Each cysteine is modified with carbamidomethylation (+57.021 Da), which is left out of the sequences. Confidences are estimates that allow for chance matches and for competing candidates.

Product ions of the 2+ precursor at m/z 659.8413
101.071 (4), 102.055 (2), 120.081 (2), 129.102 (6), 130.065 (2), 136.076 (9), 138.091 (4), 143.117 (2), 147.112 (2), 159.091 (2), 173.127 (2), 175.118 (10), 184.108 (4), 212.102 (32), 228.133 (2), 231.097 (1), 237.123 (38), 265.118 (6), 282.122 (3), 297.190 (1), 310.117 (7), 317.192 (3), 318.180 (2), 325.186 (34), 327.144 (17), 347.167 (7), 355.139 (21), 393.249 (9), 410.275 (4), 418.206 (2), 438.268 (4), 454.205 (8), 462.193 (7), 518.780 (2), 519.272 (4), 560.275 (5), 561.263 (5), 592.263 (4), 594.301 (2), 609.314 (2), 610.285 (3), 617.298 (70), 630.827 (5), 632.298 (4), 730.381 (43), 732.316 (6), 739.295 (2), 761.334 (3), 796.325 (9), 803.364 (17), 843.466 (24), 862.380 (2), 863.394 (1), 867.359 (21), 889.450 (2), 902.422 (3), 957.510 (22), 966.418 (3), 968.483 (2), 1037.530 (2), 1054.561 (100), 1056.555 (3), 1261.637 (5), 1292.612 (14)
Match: TYPNLIGNEAAR
Confidence: firm
Chemical formula: C57H91N17O19 | Monoisotopic mass: 1317.6677 Da | Backbone bonds with an ion: 9 of 11 | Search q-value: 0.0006 | Neutral mass: 1317.668 Da | Order not shown by the fragments: N8-E9
Fragment matches:
m/z 175.12: y1
m/z 317.19: y3
m/z 560.28: y5
m/z 617.30: y6
m/z 730.38: y7
m/z 843.47: y8
m/z 957.51: y9
m/z 1054.56: y10
m/z 609.31: y11²⁺
m/z 265.12: b2
m/z 1037.53: y10-NH3
m/z 518.78: y10-H2O²⁺
m/z 519.27: y10-NH3²⁺
m/z 237.12: a2
m/z 184.11: int PN-CO
m/z 212.10: int PN
m/z 228.13: int NL
m/z 325.19: int PNL
m/z 438.27: int PNLI
m/z 102.06: E immonium
m/z 136.08: Y immonium

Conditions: This sample is of Flavobacterium johnsoniae origin. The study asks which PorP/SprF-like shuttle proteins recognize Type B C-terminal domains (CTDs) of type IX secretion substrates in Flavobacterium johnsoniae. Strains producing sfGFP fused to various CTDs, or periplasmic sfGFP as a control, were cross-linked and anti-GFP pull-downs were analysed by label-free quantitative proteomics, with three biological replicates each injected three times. Proteins were proteolysed with trypsin. Analysis was carried out on Q Exactive Plus. Fragment m/z values are singly charged equivalents where a charge could be assigned, and as recorded otherwise.